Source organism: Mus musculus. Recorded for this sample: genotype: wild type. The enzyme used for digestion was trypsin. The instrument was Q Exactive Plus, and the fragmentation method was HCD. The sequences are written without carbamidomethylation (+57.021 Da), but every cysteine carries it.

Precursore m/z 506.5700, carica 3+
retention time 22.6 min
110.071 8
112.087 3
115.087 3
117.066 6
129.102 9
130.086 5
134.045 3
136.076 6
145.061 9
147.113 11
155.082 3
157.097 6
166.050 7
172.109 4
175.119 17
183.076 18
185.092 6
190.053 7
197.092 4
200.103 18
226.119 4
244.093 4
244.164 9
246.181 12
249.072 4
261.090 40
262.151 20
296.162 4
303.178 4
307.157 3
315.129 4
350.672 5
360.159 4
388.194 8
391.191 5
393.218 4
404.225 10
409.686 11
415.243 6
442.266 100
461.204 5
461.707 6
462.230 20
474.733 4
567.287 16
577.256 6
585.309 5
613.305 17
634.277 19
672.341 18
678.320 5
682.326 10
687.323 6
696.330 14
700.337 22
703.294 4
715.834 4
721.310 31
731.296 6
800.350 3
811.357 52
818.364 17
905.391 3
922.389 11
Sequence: SGSRPQSPSGDAESR (confidence 99%)
Mass error: +1.0 ppm
Backbone bonds with an ion: 12 of 14
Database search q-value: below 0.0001
Organism: Mus musculus
Neutral mass: 1516.688 Da
Residues the ladder does not order: S3-R4, P5-Q6
Annotated peaks: {"112.087": "immonium R-NH3", "117.066": "a2+", "145.061": "b2+", "175.119": "y1+", "244.093": "GDA internal", "262.151": "y2+", "307.157": "b6++", "350.672": "b7++", "388.194": "b4+", "391.191": "y3+", "409.686": "y8++", "462.230": "y4+", "577.256": "y5+", "585.309": "a6+", "613.305": "b6+", "634.277": "y6+", "672.341": "a7+", "678.320": "y13-H2O++", "682.326": "b7-H2O+", "687.323": "y13++", "700.337": "b7+", "703.294": "y7-H2O+", "715.834": "y14++", "721.310": "y7+", "800.350": "y8-H2O+", "818.364": "y8+", "905.391": "y9+"}